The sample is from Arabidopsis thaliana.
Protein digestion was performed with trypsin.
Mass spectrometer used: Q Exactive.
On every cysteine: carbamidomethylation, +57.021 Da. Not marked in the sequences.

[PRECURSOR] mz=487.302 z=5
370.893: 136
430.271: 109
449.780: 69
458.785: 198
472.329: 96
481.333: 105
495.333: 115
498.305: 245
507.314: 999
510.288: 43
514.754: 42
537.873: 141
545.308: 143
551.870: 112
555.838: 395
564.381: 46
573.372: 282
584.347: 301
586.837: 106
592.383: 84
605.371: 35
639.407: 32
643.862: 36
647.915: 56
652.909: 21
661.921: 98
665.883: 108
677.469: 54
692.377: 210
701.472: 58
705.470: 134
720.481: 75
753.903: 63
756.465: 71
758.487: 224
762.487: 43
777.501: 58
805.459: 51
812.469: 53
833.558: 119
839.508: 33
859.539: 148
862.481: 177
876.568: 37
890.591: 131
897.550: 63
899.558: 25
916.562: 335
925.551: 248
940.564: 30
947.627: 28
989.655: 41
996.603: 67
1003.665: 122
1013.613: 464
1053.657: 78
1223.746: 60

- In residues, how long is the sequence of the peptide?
  Residue count: 24.

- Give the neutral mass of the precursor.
  With 1.00728 as the proton mass, (m/z − 1.00728) × 5 = 2431.474 Da.

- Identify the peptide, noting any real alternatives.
  VGIKPPKGVLLYGPPGTGKTLLAR - almost certain, 99%

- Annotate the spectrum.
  {"y11 3+": 370.893, "y8 2+": 430.271, "y9-H2O 2+": 449.780, "y9 2+": 458.785, "y4": 472.329, "b5": 495.333, "y10-H2O 2+": 498.305, "y10 2+": 507.314, "b11 2+": 551.870, "y11 2+": 555.838, "y5": 573.372, "y12 2+": 584.347, "b6": 592.383, "b13-H2O 2+": 652.909, "b13 2+": 661.921, "y13 2+": 665.883, "y6": 701.472, "b7": 720.481, "y7": 758.487, "b8": 777.501, "y8": 859.539, "b9": 876.568, "y9": 916.562, "b10": 989.655, "y10-NH3": 996.603, "y10": 1013.613}